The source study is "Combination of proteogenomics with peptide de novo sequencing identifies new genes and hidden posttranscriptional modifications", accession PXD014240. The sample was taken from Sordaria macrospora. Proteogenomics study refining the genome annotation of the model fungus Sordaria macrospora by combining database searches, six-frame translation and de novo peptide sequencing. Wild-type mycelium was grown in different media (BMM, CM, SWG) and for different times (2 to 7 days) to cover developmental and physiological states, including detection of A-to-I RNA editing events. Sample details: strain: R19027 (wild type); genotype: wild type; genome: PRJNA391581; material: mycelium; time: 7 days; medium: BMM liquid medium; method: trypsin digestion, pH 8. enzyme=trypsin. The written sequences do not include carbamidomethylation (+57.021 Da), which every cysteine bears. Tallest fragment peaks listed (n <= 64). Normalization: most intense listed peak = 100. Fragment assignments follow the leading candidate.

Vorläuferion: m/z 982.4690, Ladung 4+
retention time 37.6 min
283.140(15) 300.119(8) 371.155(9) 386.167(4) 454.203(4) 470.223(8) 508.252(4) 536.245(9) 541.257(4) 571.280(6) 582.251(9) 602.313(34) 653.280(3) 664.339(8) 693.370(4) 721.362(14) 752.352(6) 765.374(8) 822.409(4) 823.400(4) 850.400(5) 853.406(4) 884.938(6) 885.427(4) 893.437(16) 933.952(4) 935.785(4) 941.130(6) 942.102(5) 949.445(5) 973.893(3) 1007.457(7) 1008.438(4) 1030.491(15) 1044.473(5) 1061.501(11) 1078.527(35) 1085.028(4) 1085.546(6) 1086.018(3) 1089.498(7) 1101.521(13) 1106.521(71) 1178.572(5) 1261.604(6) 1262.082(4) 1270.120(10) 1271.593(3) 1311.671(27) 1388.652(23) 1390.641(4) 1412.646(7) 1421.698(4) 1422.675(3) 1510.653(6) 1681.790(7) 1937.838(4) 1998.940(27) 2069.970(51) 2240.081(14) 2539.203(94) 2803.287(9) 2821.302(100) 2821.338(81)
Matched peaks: 2539.203 = y25+ | 2821.338 = y29+ | 1106.521 = b11+ | 2069.970 = y20+ | 1078.527 = a11+ | 602.313 = y6+ | 1311.671 = y13+ | 1998.940 = y19+ | 1388.652 = b15+ | 893.437 = y9+ | 283.140 = internal PGGA | 1030.491 = y10+ | 2240.081 = y22+ | 1101.521 = y11+ | 1270.120 = y25++ | 371.155 = internal APSD | 2803.287 = y29-H2O+ | 536.245 = internal PND(-h2o)QV | 765.374 = y7+ | 300.119 = internal PSD | 470.223 = internal PSDAV | 1089.498 = b11-NH3+ | 1007.457 = b10+ | 571.280 = b6+ | 884.938 = y17++ | 941.130 = y29+++ | 1261.604 = y25-NH3++ | 949.445 = y18++ | 1085.028 = y21++ | 386.167 = b4+ | 541.257 = internal PSDAVA | 1421.698 = y14-H2O+ | 1422.675 = y14-NH3+
Candidate: AGQEGKPND(-h2o)QVPGGAPSDAVATESNQQPIAHGAYPGTAEK
Confidence: 35%
Not ruled out: none
Measured neutral mass: 3925.847 Da